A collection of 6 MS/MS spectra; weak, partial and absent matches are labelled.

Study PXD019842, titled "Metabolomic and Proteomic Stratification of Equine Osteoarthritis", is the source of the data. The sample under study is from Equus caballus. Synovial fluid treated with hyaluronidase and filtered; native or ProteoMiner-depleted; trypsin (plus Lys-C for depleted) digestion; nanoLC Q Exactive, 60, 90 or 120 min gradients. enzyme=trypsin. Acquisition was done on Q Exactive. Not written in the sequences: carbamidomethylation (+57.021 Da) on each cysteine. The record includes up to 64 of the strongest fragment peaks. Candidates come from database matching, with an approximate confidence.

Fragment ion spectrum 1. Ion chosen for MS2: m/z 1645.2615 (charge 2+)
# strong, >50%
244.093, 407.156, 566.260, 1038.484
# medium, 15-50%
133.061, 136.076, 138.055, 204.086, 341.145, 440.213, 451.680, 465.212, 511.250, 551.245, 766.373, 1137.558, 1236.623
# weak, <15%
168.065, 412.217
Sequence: DQYVEPENVAVQCDSGYVVVGSQSITCSAK
P(correct): 90%
Explained peaks:
mz,ion
136.08,imm. Y
244.09,b2
341.15,int PEN
407.16,b3
440.21,int PENV
465.21,y4
511.25,int PENVA
566.26,y5
766.37,y7
1038.48,y10
1137.56,y11
1236.62,y12

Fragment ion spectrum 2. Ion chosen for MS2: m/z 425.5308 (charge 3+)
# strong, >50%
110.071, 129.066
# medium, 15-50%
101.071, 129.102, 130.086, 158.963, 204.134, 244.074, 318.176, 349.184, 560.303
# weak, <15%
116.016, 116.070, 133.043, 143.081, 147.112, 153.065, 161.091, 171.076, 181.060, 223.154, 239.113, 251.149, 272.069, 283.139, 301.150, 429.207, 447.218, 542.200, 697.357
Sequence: QCTSTHLENGK
P(correct): 99%
Explained peaks:
mz,ion
101.07,a1
110.07,imm. H
129.10,y1-18
130.09,y1-17
133.04,imm. C(cam)
147.11,y1
204.13,y2
223.15,int HL-28
239.11,int TH
251.15,int HL
272.07,b2-17
301.15,y3-17
318.18,y3
349.18,y6^2+
429.21,y4-18
447.22,y4
560.30,y5
697.36,y6

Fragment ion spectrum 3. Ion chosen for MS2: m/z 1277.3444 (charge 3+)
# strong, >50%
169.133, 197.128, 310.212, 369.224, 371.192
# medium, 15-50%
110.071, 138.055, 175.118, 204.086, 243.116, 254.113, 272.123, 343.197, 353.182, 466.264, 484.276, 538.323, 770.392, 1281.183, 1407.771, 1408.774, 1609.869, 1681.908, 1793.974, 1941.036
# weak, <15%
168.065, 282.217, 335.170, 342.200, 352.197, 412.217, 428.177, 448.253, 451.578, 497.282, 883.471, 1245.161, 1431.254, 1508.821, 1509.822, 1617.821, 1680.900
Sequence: SSPVIIDASTAIDAPSNLHFLATTPNSLLISWQPPR
P(correct): 90%
Explained peaks:
mz,ion
110.07,imm. H
169.13,int PV-28
175.12,y1
197.13,int PV
254.11,b3-18
272.12,b3
310.21,int PVI
342.20,int IID
343.20,a4
352.20,y3-17
353.18,b4-18
369.22,y3
371.19,b4
412.22,int PSNL
466.26,b5-18
484.28,b5
497.28,y4
538.32,int PVIID
770.39,y6
883.47,y7
1245.16,y22^2+
1407.77,y12
1408.77,y12 iso1
1508.82,y13
1509.82,y13 iso1
1609.87,y14
1680.90,y15
1793.97,y16
1941.04,y17

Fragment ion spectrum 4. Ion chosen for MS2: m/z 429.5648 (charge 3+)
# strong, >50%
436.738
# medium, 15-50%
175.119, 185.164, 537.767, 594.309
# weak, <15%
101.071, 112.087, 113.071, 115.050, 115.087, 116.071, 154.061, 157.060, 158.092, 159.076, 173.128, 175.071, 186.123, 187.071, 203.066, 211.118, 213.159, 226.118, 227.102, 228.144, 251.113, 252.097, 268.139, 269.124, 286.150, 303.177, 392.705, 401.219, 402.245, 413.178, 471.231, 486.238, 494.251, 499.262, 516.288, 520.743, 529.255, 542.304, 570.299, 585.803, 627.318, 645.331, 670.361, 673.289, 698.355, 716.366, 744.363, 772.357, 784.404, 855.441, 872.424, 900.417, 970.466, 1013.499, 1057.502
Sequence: VISDARENVQR
P(correct): 99%
Explained peaks:
mz,ion
101.07,imm. Q
112.09,imm. R-17
158.09,y1-17
159.08,int DA-28
175.07,int SD-28
175.12,y1
185.16,a2
187.07,int DA
203.07,int SD
213.16,b2
228.14,int AR
286.15,y2-17
303.18,y2
392.71,y6-17^2+
401.22,y6^2+
402.25,y3
436.74,y7^2+
471.23,int AREN
494.25,y8^2+
499.26,y4-17
516.29,y4
529.26,y9-17^2+
537.77,y9^2+
594.31,y10^2+
627.32,y5-18
645.33,y5
784.40,y6-17
855.44,y7-17
970.47,y8-17
1057.50,y9-17

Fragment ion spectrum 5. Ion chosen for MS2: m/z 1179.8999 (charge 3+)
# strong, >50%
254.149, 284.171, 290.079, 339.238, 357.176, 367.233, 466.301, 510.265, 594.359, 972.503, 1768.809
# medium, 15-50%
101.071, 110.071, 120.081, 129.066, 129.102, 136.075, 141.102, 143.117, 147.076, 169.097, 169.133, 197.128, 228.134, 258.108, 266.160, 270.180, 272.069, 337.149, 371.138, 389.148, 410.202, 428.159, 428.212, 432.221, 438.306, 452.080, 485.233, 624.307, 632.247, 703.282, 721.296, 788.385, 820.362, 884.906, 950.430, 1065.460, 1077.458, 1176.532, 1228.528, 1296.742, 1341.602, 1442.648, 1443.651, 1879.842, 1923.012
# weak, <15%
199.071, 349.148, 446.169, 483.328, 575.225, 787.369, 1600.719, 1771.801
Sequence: ECVGFGAVQEVPVGLVQPASATLYDYYNPEHK
P(correct): 99%
Explained peaks:
mz,ion
101.07,imm. Q
110.07,imm. H
120.08,imm. F
129.07,int GA
129.10,y1-18
136.08,imm. Y
141.10,int PA-28
169.10,int PA
169.13,int VP-28
197.13,int VP
228.13,int VQ
254.15,int PVG
258.11,int QE
266.16,y2-18
270.18,int VGL
272.07,b2-18
284.17,y2
290.08,b2
357.18,int VQE
367.23,int PVGL
371.14,b3-18
389.15,b3
428.16,b4-18
428.21,int AVQE
446.17,b4
466.30,int PVGLV
510.27,y4
575.23,b5-18
594.36,int PVGLVQ
624.31,y5
632.25,b6-18
703.28,b7-18
721.30,b7
787.37,y6
820.36,b8
884.91,y15^2+
950.43,y7
1065.46,y8
1077.46,b10
1176.53,b11
1228.53,y9
1341.60,y10
1442.65,y11
1443.65,y11 iso1
1600.72,y13
1768.81,y15
1879.84,y16-17

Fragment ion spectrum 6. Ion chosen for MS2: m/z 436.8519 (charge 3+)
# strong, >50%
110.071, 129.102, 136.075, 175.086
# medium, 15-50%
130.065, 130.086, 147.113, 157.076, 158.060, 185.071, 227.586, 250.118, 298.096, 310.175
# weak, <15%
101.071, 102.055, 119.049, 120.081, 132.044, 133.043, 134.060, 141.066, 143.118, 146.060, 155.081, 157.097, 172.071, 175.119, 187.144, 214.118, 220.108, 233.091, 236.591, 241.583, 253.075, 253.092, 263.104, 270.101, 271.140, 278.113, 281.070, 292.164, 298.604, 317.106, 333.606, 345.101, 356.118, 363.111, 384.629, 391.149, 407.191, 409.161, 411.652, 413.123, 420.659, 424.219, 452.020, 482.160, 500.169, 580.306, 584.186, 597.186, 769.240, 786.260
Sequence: no reliable match